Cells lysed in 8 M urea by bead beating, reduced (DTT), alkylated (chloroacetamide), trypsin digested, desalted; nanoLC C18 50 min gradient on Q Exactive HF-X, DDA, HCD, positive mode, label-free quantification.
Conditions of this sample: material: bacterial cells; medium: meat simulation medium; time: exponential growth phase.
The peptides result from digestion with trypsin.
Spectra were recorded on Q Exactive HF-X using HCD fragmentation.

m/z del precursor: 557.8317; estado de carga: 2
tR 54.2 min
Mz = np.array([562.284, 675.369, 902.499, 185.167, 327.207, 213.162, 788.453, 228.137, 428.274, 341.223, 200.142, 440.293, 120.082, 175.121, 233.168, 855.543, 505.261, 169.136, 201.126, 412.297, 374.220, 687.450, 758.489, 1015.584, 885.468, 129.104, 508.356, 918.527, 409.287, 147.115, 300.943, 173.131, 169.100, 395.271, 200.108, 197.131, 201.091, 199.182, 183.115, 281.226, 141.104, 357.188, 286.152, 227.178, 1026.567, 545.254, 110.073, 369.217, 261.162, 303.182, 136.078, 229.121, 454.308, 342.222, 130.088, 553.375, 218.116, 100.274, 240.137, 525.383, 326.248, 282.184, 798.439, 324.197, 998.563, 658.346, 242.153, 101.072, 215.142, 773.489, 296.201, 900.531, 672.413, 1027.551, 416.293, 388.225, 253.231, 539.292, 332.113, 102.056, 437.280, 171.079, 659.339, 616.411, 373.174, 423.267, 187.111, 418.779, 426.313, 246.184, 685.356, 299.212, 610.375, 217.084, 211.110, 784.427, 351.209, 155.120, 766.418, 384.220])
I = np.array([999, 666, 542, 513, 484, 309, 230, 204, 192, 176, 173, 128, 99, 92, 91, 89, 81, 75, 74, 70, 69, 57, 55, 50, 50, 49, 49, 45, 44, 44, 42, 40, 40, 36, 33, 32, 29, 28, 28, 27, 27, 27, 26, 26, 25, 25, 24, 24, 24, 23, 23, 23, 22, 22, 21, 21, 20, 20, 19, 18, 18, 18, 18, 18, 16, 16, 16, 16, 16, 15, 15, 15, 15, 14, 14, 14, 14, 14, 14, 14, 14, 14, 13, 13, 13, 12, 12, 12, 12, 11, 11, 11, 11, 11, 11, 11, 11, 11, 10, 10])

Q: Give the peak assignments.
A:
  175.121 y1 +R
  303.182 y2 +Q
  374.220 y3 +A
  505.261 y4 +M
  562.284 y5 +G
  675.369 y6 +L
  788.453 y7 +L
  902.499 y8 +N
  1015.584 y9 +L
  213.162 b2 +VL
  327.207 b3 +N
  440.293 b4 +L
  553.375 b5 +L
  286.152 y2-NH3
  357.188 y3-NH3
  545.254 y5-NH3
  658.346 y6-NH3
  885.468 y8-NH3
  998.563 y9-NH3
  423.267 b4-NH3
  185.167 a2
  299.212 a3
  412.297 a4
  525.383 a5
  199.182 int(LL-CO)
  200.142 int(LN-CO)
  227.178 int(LL)
  228.137 int(LN)
  341.223 int(LNL)
  454.308 int(LNLL)
  101.072 immonium Q

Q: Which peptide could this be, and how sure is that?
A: VLNLLGMAQR
Certainty: 0.99
Runners-up: none